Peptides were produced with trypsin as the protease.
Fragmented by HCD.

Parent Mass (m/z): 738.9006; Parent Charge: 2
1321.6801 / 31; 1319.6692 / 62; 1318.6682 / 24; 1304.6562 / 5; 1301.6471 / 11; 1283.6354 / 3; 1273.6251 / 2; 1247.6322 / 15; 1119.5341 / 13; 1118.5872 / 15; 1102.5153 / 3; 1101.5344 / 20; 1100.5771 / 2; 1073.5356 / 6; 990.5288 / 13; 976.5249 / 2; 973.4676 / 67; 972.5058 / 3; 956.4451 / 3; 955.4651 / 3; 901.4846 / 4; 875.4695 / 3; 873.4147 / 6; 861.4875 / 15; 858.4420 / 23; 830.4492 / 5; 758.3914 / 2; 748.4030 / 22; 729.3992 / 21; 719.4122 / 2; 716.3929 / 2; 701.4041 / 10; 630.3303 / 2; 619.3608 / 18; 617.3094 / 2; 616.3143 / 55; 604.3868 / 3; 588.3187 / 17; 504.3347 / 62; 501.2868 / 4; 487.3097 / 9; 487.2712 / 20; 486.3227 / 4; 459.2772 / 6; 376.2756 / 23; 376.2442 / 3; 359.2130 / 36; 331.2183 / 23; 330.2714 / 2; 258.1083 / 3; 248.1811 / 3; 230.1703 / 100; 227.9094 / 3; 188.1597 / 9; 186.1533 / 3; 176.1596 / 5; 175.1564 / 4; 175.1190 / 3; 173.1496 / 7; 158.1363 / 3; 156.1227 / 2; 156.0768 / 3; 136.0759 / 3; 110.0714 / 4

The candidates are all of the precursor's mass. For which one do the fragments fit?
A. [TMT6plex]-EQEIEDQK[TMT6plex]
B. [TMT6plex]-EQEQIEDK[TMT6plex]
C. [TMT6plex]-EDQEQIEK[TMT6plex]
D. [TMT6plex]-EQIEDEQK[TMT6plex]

Candidate A: [TMT6plex]-EQEIEDQK[TMT6plex]. The counts of b and y ions that match are 14 for A, 8 for B, 4 for C and 10 for D.

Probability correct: 99%
Ion assignments: {"tag ion": 230.17, "QE internal": 258.11, "a1": 331.22, "b1": 359.21, "y1": 376.28, "a2": 459.28, "y2-H2O": 486.32, "b2": 487.27, "y2-NH3": 487.31, "y2": 504.33, "a3": 588.32, "b3": 616.31, "y3": 619.36, "a4": 701.40, "b4": 729.40, "y4": 748.40, "a5": 830.45, "b5": 858.44, "y5": 861.49, "b6-H2O": 955.47, "b6-NH3": 956.45, "b6": 973.47, "y6": 990.53, "a7": 1073.54, "y7-H2O": 1100.58, "b7": 1101.53, "y7": 1118.59}